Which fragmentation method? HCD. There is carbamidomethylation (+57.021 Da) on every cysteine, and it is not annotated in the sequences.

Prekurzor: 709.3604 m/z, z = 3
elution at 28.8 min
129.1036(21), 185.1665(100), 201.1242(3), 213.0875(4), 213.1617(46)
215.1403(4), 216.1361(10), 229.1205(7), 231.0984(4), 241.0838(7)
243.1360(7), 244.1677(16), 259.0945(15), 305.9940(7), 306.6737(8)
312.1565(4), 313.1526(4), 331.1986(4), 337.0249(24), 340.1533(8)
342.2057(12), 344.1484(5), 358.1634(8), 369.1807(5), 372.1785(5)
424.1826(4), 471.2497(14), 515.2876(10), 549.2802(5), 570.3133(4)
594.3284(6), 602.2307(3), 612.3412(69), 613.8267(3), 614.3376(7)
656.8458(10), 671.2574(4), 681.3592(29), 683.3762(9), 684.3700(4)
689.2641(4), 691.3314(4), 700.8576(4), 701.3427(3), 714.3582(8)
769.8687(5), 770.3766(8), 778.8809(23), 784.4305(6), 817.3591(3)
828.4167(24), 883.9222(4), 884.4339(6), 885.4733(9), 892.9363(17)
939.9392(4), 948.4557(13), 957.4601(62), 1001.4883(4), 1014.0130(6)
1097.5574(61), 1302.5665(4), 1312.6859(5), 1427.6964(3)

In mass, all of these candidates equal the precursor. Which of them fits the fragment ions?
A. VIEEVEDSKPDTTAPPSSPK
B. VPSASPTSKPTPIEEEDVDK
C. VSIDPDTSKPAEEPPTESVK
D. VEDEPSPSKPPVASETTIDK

Candidate A. Matching b and y ions: 23 for A, 1 for B, 1 for C and 3 for D.

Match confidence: secure
Peak annotations: 129.1036 [y1-H2O]; 185.1665 [a2]; 201.1242 [EV-CO internal]; 213.0875 [PD internal]; 213.1617 [b2]; 215.1403 [IE-CO internal]; 216.1361 [SK internal]; 229.1205 [EV internal]; 231.0984 [EE-CO internal]; 241.0838 [EE-H2O internal]; 243.1360 [IE internal]; 244.1677 [y2]; 259.0945 [EE internal]; 306.6737 [y6(2+)]; 331.1986 [y3]; 340.1533 [EEV-H2O internal]; 342.2057 [b3]; 344.1484 [VED internal]; 358.1634 [EEV internal]; 369.1807 [PPSS internal]; 372.1785 [IEE internal]; 471.2497 [b4]; 515.2876 [y5]; 549.2802 [y11(2+)]; 570.3133 [b5]; 594.3284 [y6-H2O]; 612.3412 [y6]; 656.8458 [y13(2+)]; 681.3592 [b6-H2O]; 683.3762 [y7]; 714.3582 [y14(2+)]; 769.8687 [y15-H2O(2+)]; 770.3766 [y15-NH3(2+)]; 778.8809 [y15(2+)]; 784.4305 [y8]; 828.4167 [y16(2+)]; 883.9222 [y17-H2O(2+)]; 884.4339 [y17-NH3(2+)]; 885.4733 [y9]; 892.9363 [y17(2+)]; 948.4557 [y18-H2O(2+)]; 957.4601 [y18(2+)]; 1014.0130 [y19(2+)]; 1097.5574 [y11]; 1312.6859 [y13]; 1427.6964 [y14]